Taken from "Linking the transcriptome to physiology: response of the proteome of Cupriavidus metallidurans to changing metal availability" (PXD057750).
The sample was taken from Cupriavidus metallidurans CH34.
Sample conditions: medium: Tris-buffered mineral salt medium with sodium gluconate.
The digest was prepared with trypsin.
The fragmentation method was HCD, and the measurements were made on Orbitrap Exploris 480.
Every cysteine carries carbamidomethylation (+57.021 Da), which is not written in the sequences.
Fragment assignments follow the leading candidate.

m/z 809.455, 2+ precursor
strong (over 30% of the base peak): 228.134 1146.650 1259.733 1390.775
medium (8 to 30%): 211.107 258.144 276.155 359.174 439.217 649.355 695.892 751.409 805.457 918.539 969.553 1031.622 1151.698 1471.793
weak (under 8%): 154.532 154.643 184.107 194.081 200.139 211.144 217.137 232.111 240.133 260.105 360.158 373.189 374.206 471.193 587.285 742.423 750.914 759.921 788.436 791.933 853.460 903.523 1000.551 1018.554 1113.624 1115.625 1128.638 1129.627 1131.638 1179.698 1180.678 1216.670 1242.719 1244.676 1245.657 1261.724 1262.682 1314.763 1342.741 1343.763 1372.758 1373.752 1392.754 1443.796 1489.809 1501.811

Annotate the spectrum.
a2 200.139 | b2-NH3 211.107 | internal PI 211.144 | b2 228.134 | internal QM-CO 232.111 | y2-H2O 258.144 | internal QM 260.105 | y2 276.155 | b3 359.174 | internal MLD 360.158 | internal QML 373.189 | internal PIY 374.206 | y3 439.217 | b5 587.285 | y5 649.355 | y11(2+) 695.892 | y12-H2O(2+) 750.914 | y12-NH3(2+) 751.409 | y12(2+) 759.921 | y6-NH3 788.436 | y6 805.457 | y7 918.539 | b8 969.553 | y8 1031.622 | y9-H2O 1128.638 | y9-NH3 1129.627 | y9 1146.650 | a10 1151.698 | b10 1179.698 | y10 1259.733 | a11 1314.763 | b11 1342.741 | y11-H2O 1372.758 | y11-NH3 1373.752 | y11 1390.775 | a12 1443.796 | b12 1471.793 | y12-NH3 1501.811

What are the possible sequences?
VQMLDLLRPIYEK (confidence 0.99)

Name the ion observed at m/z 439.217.
The ion at m/z 439.217 is y3, corresponding to the last 3 residues (YEK), charge 1+.

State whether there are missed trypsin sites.
No, none.